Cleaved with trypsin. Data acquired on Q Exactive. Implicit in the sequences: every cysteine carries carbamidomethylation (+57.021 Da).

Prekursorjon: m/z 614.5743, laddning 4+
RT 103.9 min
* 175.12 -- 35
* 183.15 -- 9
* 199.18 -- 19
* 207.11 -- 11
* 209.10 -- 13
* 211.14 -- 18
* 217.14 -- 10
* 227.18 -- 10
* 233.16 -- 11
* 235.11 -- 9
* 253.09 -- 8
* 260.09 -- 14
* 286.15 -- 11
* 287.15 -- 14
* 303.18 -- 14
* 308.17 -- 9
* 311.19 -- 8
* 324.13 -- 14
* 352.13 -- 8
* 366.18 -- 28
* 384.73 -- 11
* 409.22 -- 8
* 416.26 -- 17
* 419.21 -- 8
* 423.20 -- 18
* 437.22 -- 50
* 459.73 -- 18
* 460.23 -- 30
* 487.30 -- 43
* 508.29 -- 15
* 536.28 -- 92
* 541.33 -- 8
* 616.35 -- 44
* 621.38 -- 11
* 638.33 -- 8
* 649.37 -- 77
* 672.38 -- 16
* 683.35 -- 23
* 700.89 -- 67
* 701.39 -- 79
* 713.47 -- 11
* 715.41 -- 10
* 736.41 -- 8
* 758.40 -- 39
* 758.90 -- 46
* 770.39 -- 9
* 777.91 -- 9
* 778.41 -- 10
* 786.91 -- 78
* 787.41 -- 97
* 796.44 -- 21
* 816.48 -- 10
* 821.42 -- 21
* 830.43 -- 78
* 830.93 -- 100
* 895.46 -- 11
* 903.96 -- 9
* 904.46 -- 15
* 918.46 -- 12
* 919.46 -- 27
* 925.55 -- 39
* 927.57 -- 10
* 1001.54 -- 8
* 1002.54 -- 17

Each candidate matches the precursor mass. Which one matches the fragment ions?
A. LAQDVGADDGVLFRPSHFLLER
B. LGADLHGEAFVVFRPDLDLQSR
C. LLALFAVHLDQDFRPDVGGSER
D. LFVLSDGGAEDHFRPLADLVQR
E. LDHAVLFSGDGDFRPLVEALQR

E, i.e. LDHAVLFSGDGDFRPLVEALQR. The b and y ion matches total 3 for A, 2 for B, 2 for C, 4 for D and 19 for E.

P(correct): 0.99
Annotation:
y1	175.12
y2	303.18
y3	416.26
y4	487.30
y5	616.35
y6	715.41
y8	925.55
y9++	541.33
y11++	672.38
y12++	700.89
y13++	758.40
y14++	786.91
y15++	830.43
y16++	903.96
b3	366.18
b4	437.22
b5	536.28
b6	649.37
b7	796.44
y2-NH3	286.15
y14-H2O++	777.91
y15-H2O++	821.42
b4-H2O	419.21
a4	409.22
a5	508.29
a6	621.38
internal PL-CO	183.15
internal FS-CO	207.11
internal HA	209.10
internal PL	211.14
internal FS	235.11
internal DH	253.09
internal SGD	260.09
internal HAV	308.17
internal DHA	324.13
internal DHAV	423.20
y12++ isotope	701.39
y13++ isotope	758.90
y14-H2O++ isotope	778.41
y14++ isotope	787.41
y15++ isotope	830.93
y16++ isotope	904.46